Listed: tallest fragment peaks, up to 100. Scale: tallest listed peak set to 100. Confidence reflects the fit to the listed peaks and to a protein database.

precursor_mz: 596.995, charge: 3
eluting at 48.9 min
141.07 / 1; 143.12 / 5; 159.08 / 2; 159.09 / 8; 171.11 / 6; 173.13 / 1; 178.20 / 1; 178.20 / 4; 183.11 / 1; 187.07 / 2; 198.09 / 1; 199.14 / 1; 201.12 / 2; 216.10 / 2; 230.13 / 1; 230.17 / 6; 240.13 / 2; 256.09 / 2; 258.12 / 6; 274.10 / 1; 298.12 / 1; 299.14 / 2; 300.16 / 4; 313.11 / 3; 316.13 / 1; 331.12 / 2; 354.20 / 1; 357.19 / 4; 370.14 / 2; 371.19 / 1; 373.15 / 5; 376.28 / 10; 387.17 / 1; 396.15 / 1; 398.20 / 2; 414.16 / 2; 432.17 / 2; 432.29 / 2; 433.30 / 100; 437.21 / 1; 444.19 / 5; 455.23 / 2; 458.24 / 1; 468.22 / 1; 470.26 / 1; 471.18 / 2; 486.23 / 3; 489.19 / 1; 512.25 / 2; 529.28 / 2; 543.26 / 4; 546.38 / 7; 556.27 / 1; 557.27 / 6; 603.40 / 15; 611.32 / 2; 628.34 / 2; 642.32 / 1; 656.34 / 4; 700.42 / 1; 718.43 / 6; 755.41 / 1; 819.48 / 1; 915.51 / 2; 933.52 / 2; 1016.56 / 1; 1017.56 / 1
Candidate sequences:
* LGEWAVVTGGTDGIGK(tmt): 99%
Molecular formula: C77[13C]4H130N19[15N]O25
Calculated mass: 1787.9621 Da
Intensity explained: 85%
Bond coverage: 13 of 15
Peaks accounted for: y1+ at 376.28; y2+ at 433.30; y3+ at 546.38; y4+ at 603.40; y5+ at 718.43; y6+ at 819.48; y8+ at 933.52; b2+ at 171.11; b3+ at 300.16; b4+ at 486.23; b5+ at 557.27; b6+ at 656.34; b7+ at 755.41; y5-H2O+ at 700.42; y8-H2O+ at 915.51; y9-H2O+ at 1016.56; b4-H2O+ at 468.22; a2+ at 143.12; a4+ at 458.24; a5+ at 529.28; a6+ at 628.34; int TG-H2O at 141.07; int TG at 159.08; int VT-CO at 173.13; int VT-H2O at 183.11; int GE at 187.07; int TGG-H2O at 198.09; int VV at 199.14; int VT at 201.12; int TGG at 216.10; int WA-CO at 230.13; int GTD-H2O at 256.09; int WA at 258.12; int GTD at 274.10; int EW-H2O at 298.12; int EW at 316.13; int GGTD at 331.12; int WAV at 357.19; int GEW at 373.15; int EWA at 387.17; int GEWA at 444.19; imm(W) at 159.09; cleaved tag at 230.17; y9-H2O+ isotope at 1017.56

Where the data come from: Sample source (organism): Mus musculus. Experimental condition: run type: fraction series; material: liver; genotype: Hlcs floxed; time: 24 h fasted; tmt mix: eGFP-injected control and iCre-injected Hlcs liver knockout; fraction: 1. The proteins were cleaved with trypsin. The spectra come from Orbitrap Fusion Lumos, and fragmentation was by HCD.